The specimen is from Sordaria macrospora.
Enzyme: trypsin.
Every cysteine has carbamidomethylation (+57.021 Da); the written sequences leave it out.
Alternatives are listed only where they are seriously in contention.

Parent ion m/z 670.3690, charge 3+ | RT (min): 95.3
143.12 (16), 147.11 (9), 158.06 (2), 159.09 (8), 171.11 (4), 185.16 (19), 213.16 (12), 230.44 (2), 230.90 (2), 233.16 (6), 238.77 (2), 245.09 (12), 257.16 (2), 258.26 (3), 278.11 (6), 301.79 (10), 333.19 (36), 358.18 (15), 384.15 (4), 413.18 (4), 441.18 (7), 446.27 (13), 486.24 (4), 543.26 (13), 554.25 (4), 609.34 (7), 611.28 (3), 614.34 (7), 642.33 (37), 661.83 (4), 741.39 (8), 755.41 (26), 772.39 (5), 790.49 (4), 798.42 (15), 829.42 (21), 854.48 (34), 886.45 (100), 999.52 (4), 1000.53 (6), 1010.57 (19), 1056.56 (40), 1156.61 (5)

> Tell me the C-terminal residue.
Lysine, i.e. K.

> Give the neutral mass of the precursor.
Applying (m/z − 1.00728) × 3 yields 2008.085 Da.

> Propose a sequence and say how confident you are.
VLPM(+15.99)LGAGVVGLGGYYIWK
Chance of being right: 99%

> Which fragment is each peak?
int(LG-CO)	143.12
y(1)	147.11
imm(W)	159.09
int(LG)	171.11
a(2)	185.16
b(2)	213.16
int(PM(+15.99))	245.09
int(GGY)	278.11
y(2)	333.19
int(LPM(+15.99))	358.18
int(GGYY)	441.18
y(3)	446.27
int(PM(+15.99)LGA)	486.24
int(PM(+15.99)LGAG)	543.26
y(4)	609.34
b(8)	755.41
y(5)	772.39
y(6)	829.42
b(9)	854.48
y(7)	886.45
y(8)	999.52
b(11)	1010.57
y(9)	1056.56

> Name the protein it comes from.
Calcofluor white hypersensitive protein (SMACR_06521, A0A8S8ZDN3), residues 6 to 24.

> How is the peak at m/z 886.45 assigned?
m/z 886.45, ion y(7), the last 7 residues (GGYYIWK), charge 1+.

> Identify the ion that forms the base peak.
The peak at m/z 886.45 is assigned to y(7), which represents the last 7 residues (GGYYIWK), charge 1+.